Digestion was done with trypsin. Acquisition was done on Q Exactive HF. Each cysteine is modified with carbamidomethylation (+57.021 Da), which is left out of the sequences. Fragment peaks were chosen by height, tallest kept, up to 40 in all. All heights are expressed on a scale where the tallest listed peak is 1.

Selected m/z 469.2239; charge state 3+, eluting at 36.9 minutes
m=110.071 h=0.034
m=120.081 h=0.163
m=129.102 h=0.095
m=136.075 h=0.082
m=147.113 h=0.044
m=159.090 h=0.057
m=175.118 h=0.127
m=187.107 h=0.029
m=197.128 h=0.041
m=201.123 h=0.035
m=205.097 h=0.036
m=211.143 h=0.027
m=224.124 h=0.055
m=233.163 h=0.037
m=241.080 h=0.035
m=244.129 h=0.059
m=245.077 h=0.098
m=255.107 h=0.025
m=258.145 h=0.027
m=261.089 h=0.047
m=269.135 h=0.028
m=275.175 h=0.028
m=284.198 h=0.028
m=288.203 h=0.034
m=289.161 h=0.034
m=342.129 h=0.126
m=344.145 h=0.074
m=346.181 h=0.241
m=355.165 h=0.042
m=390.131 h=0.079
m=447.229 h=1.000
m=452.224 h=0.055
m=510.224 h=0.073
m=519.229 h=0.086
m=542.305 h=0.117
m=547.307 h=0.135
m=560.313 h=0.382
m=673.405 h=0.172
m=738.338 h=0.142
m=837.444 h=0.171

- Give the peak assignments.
  y1+	175.118
a2+	187.107
internal DE	245.077
internal EM	261.089
y2+	289.161
b3+	344.145
y3+	346.181
internal EME	390.131
y4+	447.229
y5-H2O+	542.305
y5+	560.313

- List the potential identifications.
  1. VDEMEELLTGNR 99%